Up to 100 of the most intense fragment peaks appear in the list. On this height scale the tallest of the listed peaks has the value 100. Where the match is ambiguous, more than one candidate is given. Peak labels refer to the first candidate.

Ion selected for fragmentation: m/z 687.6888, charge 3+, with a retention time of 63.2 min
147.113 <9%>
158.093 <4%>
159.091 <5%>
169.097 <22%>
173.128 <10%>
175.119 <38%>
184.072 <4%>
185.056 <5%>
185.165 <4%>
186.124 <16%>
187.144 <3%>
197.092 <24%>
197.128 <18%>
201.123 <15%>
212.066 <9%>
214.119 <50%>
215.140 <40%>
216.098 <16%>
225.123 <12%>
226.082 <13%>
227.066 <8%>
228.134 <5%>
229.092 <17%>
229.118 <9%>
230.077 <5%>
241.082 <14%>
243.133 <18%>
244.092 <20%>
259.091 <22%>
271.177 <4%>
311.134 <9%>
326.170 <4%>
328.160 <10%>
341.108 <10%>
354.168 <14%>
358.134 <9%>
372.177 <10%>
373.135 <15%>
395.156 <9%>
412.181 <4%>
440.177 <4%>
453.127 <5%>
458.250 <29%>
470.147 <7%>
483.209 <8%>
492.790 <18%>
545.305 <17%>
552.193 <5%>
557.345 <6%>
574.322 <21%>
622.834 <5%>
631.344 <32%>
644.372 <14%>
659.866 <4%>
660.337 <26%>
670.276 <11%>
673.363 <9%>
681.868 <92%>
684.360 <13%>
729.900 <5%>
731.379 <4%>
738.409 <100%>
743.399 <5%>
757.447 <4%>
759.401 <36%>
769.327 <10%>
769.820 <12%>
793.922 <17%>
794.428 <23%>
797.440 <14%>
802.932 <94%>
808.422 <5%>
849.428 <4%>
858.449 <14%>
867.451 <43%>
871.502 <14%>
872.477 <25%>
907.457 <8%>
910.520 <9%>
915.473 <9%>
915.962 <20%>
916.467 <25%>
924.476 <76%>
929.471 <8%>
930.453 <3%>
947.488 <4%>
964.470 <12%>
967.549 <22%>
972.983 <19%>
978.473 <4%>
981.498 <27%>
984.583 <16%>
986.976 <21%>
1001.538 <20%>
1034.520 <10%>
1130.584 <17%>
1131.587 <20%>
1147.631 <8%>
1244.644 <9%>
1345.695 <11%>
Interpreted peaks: y1 = 175.119 | y3 = 458.250 | y8 = 984.583 | y8^2 = 492.790 | y9 = 1147.631 | y9^2 = 574.322 | y10^2 = 631.344 | y11^2 = 681.868 | y12^2 = 738.409 | y13^2 = 802.932 | y14^2 = 867.451 | y15^2 = 924.476 | y16^2 = 981.498 | b2 = 214.119 | b3 = 328.160 | y1-NH3 = 158.093 | y5-NH3 = 684.360 | y6-NH3 = 797.440 | y7-NH3 = 910.520 | y8-NH3 = 967.549 | y10-NH3 = 1244.644 | y10-NH3^2 = 622.834 | y11-NH3 = 1345.695 | y12-NH3^2 = 729.900 | y13-H2O^2 = 793.922 | y14-H2O^2 = 858.449 | y15-H2O^2 = 915.473 | y15-NH3^2 = 915.962 | y16-NH3^2 = 972.983 | b2-NH3 = 197.092 | b3-NH3 = 311.134 | b4-NH3 = 440.177 | a2 = 186.124 | int(IS-CO) = 173.128 | int(LT-CO) = 187.144 | int(LT-H2O) = 197.128 | int(IS) = 201.123 | int(LT) = 215.140 | int(TN) = 216.098 | int(EL-H2O) = 225.123 | int(NE-H2O) = 226.082 | int(NN) = 229.092 | int(EE-H2O) = 241.082 | int(EL) = 243.133 | int(NE) = 244.092 | int(EE) = 259.091 | int(EEL-H2O) = 354.168 | int(NNE) = 358.134 | int(EEL) = 372.177 | int(NEE) = 373.135 | immonium W = 159.091 | y13-H2O^2 iso1 = 794.428 | y15-NH3^2 iso1 = 916.467
Interpretation: VNNEELTNYGLISRPWR
Confidence: very high
Formula: C91H141N27O28 | Backbone bonds with an ion: 11 of 16 | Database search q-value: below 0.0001 | Protein's organism: Dreissena polymorpha

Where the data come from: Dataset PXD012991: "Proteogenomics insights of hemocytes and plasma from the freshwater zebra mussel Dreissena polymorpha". The sample originates from Dreissena polymorpha. Cleavage enzyme: trypsin. MS/MS acquired on Q Exactive.